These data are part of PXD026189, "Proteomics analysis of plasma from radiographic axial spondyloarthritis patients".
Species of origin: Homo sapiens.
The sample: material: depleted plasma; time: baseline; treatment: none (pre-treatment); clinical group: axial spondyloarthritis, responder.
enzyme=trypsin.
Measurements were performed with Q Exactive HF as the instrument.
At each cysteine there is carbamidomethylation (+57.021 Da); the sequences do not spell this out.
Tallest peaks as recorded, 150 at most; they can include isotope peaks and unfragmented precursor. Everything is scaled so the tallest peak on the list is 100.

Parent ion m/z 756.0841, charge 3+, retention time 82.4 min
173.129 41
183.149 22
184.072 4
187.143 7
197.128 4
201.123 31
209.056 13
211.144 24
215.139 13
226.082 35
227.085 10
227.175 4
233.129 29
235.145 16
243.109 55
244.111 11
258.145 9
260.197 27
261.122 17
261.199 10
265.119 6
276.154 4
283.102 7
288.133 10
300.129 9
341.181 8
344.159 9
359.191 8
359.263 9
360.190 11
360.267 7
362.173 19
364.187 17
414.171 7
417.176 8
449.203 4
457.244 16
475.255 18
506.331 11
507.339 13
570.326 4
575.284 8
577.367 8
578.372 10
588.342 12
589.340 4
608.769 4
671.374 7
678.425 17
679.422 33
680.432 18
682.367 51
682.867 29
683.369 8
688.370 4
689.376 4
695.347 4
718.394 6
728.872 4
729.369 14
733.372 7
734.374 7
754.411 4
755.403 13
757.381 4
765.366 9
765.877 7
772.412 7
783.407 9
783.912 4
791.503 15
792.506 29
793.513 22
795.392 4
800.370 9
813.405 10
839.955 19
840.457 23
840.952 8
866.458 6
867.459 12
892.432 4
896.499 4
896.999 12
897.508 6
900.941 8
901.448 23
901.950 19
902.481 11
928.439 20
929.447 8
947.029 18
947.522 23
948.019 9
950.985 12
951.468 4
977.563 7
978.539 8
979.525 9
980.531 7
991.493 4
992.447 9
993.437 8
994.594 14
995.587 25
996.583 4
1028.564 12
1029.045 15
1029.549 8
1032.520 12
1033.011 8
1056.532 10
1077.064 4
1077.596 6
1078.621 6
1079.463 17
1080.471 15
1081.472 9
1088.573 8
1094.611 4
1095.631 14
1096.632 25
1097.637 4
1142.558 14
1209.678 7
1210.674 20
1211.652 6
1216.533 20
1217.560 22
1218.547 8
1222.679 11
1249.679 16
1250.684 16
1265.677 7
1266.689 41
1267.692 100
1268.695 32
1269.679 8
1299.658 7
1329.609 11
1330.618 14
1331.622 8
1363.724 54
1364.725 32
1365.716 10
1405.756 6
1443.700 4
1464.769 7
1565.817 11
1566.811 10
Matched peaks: a(2)+ at 183.149, b(2)+ at 211.144, y(2)-H2O+ at 258.145, y(2)+ at 276.154, internal PYT-H2O at 344.159, internal PYT at 362.173, y(3)-NH3+ at 449.203, b(4)-H2O+ at 457.244, b(4)+ at 475.255, b(5)-H2O+ at 570.326, b(5)+ at 588.342, b(5)+ 13C at 589.340, y(11)++ at 682.367, y(11)++ 13C at 682.867, y(11)++ 13C2 at 683.369, internal PLKDFS at 688.370, y(13)++ at 783.407, y(13)++ 13C at 783.912, y(6)-H2O+ at 795.392, y(6)+ at 813.405, y(14)++ at 839.955, y(14)++ 13C at 840.457, y(14)++ 13C2 at 840.952, y(15)++ at 896.499, y(7)+ at 928.439, y(7)+ 13C at 929.447, y(16)++ at 947.029, y(16)++ 13C at 947.522, y(16)++ 13C2 at 948.019, y(17)++ at 1028.564, y(8)+ at 1056.532, y(18)++ at 1077.064, y(10)+ at 1266.689, y(11)+ at 1363.724, y(11)+ 13C at 1364.725, y(11)+ 13C2 at 1365.716, y(12)+ at 1464.769, y(13)+ at 1565.817, y(13)+ 13C at 1566.811
Call: LPYTIITTPPLKDFSLW[Trp->Kynurenin]EK
Confidence: 85%
Next best: -
Molecular formula: C109H168N22O30 | Theoretical neutral mass: 2265.2297 Da | Precursor mass error: +0.4 ppm | Matched intensity: 29% | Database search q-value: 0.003 | Species: Homo sapiens | Precursor neutral mass: 2265.230 Da